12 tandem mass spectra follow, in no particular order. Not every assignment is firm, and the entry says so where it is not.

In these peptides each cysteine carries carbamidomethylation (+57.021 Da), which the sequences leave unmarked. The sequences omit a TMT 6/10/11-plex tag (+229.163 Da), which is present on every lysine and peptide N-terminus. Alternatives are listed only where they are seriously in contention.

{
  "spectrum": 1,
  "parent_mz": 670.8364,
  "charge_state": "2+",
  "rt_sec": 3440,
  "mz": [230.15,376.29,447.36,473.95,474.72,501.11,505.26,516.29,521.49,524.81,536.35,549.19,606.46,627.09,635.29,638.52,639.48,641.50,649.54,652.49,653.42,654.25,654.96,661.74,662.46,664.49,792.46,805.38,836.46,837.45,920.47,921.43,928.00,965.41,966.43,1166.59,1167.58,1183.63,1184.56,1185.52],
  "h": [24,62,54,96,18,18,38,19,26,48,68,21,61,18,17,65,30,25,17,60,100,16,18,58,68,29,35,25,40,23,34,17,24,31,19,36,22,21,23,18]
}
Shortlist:
1. QTTFESQDR (toss-up)
Marked peaks: 505.26 [y4], 836.46 [b5], 1166.59 [b8 +SQD], 661.74 [parent-H2O++], 837.45 [b5 M+1], 1167.58 [b8 M+1]

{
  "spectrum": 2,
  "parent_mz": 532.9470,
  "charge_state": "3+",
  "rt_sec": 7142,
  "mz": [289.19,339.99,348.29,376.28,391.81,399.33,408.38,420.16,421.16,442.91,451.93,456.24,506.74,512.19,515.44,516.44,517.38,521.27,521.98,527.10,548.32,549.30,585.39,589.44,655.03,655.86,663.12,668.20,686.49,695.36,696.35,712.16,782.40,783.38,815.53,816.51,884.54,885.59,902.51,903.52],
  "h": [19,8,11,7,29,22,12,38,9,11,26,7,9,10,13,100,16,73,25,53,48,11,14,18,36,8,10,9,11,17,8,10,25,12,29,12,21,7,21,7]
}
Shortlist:
1. LLETESFQMNR (near certain)
Calculated monoisotopic mass: 1595.8180 Da; Share of listed intensity explained: 78%; Protein match: Acetyl-CoA carboxylase 1 (ACACA, Q13085)
Marked peaks: 289.19 [y2 +NR], 420.16 [y3 +M], 548.32 [y4 +Q], 695.36 [y5 +F], 348.29 [y5++], 782.40 [y6 +S], 391.81 [y6++], 506.74 [y8++ +TE], 585.39 [b3 +LLE], 686.49 [b4 +T], 815.53 [b5 +E], 408.38 [b5++], 902.51 [b6 +S], 451.93 [b6++], 589.44 [b8++ +FQ], 655.03 [b9++ +M], 712.16 [b10++ +N], 399.33 [b5-H2O++], 884.54 [b6-H2O], 442.91 [b6-H2O++], 516.44 [b7-H2O++], 527.10 [parent-H2O+++], 421.16 [y3 M+1], 549.30 [y4 M+1], 696.35 [y5 M+1], 783.38 [y6 M+1], 816.51 [b5 M+1], 885.59 [b6-H2O M+1], 903.52 [b6 M+1]

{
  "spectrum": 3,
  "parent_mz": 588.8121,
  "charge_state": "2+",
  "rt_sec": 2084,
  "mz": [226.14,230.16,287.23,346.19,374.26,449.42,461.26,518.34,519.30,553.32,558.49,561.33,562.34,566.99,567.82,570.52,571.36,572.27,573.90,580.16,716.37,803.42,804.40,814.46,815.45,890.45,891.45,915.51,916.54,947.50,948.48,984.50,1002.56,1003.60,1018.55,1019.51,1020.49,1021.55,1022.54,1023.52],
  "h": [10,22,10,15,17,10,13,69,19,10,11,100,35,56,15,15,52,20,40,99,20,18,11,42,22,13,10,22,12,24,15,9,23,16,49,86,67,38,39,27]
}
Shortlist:
1. GSSGAPQTSR (near certain)
Calculated monoisotopic mass: 1175.6098 Da; Share of listed intensity explained: 42%; Protein match: Sickle tail protein homolog (KIAA1217, Q5T5P2)
Marked peaks: 716.37 [y7], 803.42 [y8 +S], 890.45 [y9 +S], 287.23 [b1 +G], 374.26 [b2 +S], 461.26 [b3 +S], 518.34 [b4 +G], 814.46 [b7 +APQ], 915.51 [b8 +T], 1002.56 [b9 +S], 984.50 [b9-H2O], 346.19 [a2 or y3-NH3], 571.36 [b5-H2O or y5-NH3], 580.16 [parent-H2O++], 519.30 [b4 M+1], 804.40 [y8 M+1], 815.45 [b7 M+1], 916.54 [b8 M+1], 1003.60 [b9 M+1]

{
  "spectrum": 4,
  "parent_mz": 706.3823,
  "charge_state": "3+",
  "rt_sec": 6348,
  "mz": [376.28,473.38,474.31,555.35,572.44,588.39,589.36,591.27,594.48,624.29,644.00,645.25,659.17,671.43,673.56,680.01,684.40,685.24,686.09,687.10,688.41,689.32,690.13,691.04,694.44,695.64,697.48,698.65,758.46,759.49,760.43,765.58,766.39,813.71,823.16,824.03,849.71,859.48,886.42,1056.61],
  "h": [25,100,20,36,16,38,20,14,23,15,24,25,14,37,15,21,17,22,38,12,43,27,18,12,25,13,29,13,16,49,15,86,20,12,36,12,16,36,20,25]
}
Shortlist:
1. VLESTPAESSEGLDPK (very likely)
Calculated monoisotopic mass: 2116.1305 Da; Share of listed intensity explained: 44%; Protein match: Rap guanine nucleotide exchange factor 6 (RAPGEF6, Q8TEU7)
Marked peaks: 376.28 [y1 +K], 473.38 [y2 +P], 588.39 [y3 +D], 758.46 [y5 +GL], 680.01 [y11++], 759.49 [b5], 1056.61 [b8 +PAE], 572.44 [b9++ +S], 765.58 [b13++], 823.16 [b14++ +D], 684.40 [y4-NH3], 474.31 [y2 M+1], 760.43 [b5 M+1]

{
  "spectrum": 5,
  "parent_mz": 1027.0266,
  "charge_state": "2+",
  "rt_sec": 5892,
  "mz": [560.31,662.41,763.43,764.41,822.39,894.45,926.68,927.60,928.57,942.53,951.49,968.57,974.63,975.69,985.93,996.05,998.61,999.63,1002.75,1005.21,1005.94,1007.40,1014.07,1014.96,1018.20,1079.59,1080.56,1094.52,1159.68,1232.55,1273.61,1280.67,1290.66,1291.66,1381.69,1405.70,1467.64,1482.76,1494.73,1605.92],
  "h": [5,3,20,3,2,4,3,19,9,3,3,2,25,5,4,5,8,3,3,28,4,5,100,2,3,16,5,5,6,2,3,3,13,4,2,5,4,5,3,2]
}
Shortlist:
1. SMSLDMGQPSQANTK (near certain)
Calculated monoisotopic mass: 2052.0386 Da; Share of listed intensity explained: 34%; Protein match: Neurofibromin (NF1, P21359)
Marked peaks: 662.41 [y4], 974.63 [y7 +PSQ], 1159.68 [y9 +GQ], 1290.66 [y10 +M], 1405.70 [y11 +D], 1605.92 [y13 +SL], 763.43 [b5], 894.45 [b6 +M], 951.49 [b7 +G], 1079.59 [b8 +Q], 1273.61 [y10-NH3], 1018.20 [parent-H2O++], 764.41 [b5 M+1], 975.69 [y7 M+1], 1080.56 [b8 M+1], 1291.66 [y10 M+1]

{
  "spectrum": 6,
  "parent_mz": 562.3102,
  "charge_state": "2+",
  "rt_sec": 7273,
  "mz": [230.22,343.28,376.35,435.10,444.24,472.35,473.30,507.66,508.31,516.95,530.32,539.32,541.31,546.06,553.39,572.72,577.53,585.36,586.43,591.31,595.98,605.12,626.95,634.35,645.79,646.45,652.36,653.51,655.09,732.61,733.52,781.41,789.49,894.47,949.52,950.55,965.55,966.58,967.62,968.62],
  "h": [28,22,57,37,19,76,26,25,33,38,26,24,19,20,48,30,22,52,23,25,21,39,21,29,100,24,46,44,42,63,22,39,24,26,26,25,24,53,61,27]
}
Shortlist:
1. LELFGCR (near certain)
Calculated monoisotopic mass: 1122.6059 Da; Share of listed intensity explained: 38%; Protein match: Neuropilin-2 (NRP2, O60462)
Marked peaks: 539.32 [y4], 652.36 [y5 +L], 781.41 [y6 +E], 343.28 [b1 +L], 472.35 [b2 +E], 585.36 [b3 +L], 732.61 [b4 +F], 789.49 [b5 +G], 949.52 [b6 +C], 634.35 [y5-H2O], 444.24 [a2], 553.39 [parent-H2O++], 473.30 [b2 M+1], 586.43 [b3 M+1], 733.52 [b4 M+1]

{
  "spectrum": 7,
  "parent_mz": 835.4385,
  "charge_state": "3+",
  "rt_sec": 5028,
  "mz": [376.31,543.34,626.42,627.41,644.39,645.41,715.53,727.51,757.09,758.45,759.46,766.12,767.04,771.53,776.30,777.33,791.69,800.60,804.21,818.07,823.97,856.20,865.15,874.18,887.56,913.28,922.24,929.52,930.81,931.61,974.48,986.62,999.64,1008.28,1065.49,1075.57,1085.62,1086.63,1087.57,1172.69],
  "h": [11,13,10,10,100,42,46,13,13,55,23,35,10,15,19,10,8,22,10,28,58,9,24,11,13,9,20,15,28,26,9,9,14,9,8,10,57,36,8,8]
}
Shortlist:
1. GIQQATTGVSQETSENPGNK (near certain)
Calculated monoisotopic mass: 2503.2920 Da; Share of listed intensity explained: 69%; Protein match: Glucocorticoid receptor (NR3C1, P04150)
Marked peaks: 376.31 [y1 +K], 644.39 [y4 +PGN], 758.45 [y5 +N], 887.56 [y6 +E], 974.48 [y7 +S], 1075.57 [y8 +T], 727.51 [b5], 929.52 [b7 +TT], 986.62 [b8 +G], 1085.62 [b9 +V], 543.34 [b9++], 1172.69 [b10 +S], 715.53 [b12++ +QE], 766.12 [b13++ +T], 874.18 [b15++ +SE], 1008.28 [b18++ +NPG], 1065.49 [b19++ +N], 626.42 [y4-H2O], 627.41 [y4-NH3], 757.09 [b13-H2O++], 800.60 [b14-H2O++], 865.15 [b15-H2O++], 645.41 [y4 M+1], 759.46 [y5 M+1], 1086.63 [b9 M+1]

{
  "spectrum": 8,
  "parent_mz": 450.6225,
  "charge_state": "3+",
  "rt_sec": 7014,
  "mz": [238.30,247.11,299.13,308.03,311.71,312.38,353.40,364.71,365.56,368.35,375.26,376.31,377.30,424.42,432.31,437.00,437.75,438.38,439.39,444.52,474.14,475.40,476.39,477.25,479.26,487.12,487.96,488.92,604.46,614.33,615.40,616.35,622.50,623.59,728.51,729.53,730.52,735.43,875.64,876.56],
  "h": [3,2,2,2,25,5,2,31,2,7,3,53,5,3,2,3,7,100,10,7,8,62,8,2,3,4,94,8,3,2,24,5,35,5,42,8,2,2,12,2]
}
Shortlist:
1. LGSQIFVK (near certain)
Calculated monoisotopic mass: 1348.8484 Da; Share of listed intensity explained: 87%; Protein match: Tight junction protein 2 (TJP2, Q9UDY2)
Marked peaks: 376.31 [y1 +K], 475.40 [y2 +V], 238.30 [y2++], 622.50 [y3 +F], 311.71 [y3++], 735.43 [y4 +I], 368.35 [y4++], 432.31 [y5++ +Q], 615.40 [b4], 728.51 [b5 +I], 364.71 [b5++], 875.64 [b6 +F], 438.38 [b6++], 487.96 [b7++ +V], 604.46 [y3-H2O], 377.30 [y1 M+1], 476.39 [y2 M+1], 616.35 [b4 M+1], 623.59 [y3 M+1], 729.53 [b5 M+1], 876.56 [b6 M+1]

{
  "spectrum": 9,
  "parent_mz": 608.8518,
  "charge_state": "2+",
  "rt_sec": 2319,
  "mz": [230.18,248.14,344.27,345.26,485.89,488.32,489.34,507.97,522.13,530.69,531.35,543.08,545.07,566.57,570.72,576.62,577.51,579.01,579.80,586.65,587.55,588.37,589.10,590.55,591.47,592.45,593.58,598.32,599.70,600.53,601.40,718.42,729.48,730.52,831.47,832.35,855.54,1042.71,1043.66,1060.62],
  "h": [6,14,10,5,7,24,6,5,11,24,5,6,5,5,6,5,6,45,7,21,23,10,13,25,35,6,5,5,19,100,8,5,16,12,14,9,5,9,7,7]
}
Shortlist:
1. RLTEANQR (very likely)
Calculated monoisotopic mass: 1215.6887 Da; Share of listed intensity explained: 22%; Protein match: Gem-associated protein 5 (GEMIN5, Q8TEQ6)
Marked peaks: 488.32 [y4], 718.42 [y6 +TE], 831.47 [y7 +L], 729.48 [b4], 1042.71 [b7 +ANQ], 522.13 [b7++], 599.70 [parent-H2O++], 489.34 [y4 M+1], 832.35 [y7 M+1], 1043.66 [b7 M+1]

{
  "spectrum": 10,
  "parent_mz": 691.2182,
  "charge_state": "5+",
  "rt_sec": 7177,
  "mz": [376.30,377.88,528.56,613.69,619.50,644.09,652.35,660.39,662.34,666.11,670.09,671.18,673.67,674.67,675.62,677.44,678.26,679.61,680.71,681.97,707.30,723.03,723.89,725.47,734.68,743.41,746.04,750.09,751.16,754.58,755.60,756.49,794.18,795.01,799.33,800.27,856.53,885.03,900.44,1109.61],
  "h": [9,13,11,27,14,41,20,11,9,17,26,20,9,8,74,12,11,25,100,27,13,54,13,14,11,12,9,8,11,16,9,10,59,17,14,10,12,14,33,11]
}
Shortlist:
1. NLQSQSSVNVIVKEEINKPPIAK (near certain)
Calculated monoisotopic mass: 3451.0585 Da; Share of listed intensity explained: 41%; Protein match: Dyslexia-associated protein KIAA0319-like protein (KIAA0319L, Q8IZA0)
Marked peaks: 376.30 [y1 +K], 754.58 [y5], 377.88 [y5++], 613.69 [y7++ +NK], 670.09 [y8++ +I], 734.68 [y9++ +E], 652.35 [y11+++ +KE], 723.03 [y13+++ +IV], 794.18 [y15+++ +NV], 885.03 [y18+++ +SSV], 644.09 [b10++], 750.09 [b12++ +IV], 900.44 [b18+++], 755.60 [y5 M+1]

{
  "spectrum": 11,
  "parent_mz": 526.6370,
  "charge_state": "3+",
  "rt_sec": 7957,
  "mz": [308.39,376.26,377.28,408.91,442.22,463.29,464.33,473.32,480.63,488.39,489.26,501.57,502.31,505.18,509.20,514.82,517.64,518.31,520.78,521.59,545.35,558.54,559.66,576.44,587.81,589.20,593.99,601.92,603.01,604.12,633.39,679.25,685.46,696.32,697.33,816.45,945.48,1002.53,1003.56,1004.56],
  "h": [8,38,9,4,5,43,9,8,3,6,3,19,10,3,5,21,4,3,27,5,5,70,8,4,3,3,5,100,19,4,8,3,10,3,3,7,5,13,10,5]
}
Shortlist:
1. QDCETLLLK (likely)
Marked peaks: 376.26 [y1 +K], 816.45 [y5], 408.91 [y5++], 945.48 [y6 +E], 633.39 [b3 +QDC], 601.92 [b8++], 520.78 [parent-H2O+++], 377.28 [y1 M+1]

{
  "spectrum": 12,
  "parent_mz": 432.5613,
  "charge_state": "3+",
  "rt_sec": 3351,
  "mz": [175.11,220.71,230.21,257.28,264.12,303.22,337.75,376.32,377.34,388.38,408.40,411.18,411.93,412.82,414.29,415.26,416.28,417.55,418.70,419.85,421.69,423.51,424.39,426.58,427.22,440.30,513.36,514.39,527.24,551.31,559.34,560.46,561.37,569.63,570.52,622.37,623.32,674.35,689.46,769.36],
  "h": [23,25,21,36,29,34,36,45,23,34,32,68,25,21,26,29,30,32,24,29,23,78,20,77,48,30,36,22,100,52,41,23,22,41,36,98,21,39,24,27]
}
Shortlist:
1. SAYAFSHQR (near certain)
Calculated monoisotopic mass: 1294.6621 Da; Share of listed intensity explained: 47%; Protein match: Phospholipid-transporting ATPase IC (ATP8B1, O43520)
Marked peaks: 175.11 [y1 +R], 303.22 [y2 +Q], 440.30 [y3 +H], 220.71 [y3++], 527.24 [y4 +S], 264.12 [y4++], 674.35 [y5 +F], 337.75 [y5++], 388.38 [b2 +SA], 551.31 [b3 +Y], 622.37 [b4 +A], 769.36 [b5 +F], 376.32 [b5-H2O++], 419.85 [b6-H2O++], 426.58 [parent-H2O+++], 623.32 [b4 M+1]

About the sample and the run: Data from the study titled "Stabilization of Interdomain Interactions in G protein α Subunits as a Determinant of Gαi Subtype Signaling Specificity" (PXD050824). Source organism: Homo sapiens. Proximity-labeling proteomics compared the interaction partners of the closely related G protein subunits Gαi1 and Gαi2 to explain why Gαi1 engages targets such as PDZ-RhoGEF more strongly. Labeled proteins were digested on bead, multiplexed with TMT 11-plex and fractionated, so each run mixes all conditions. Proteolysis was carried out with trypsin. Mass spectrometer Orbitrap Fusion, fragmentation CID. Fragment tolerance: 0.5 m/z.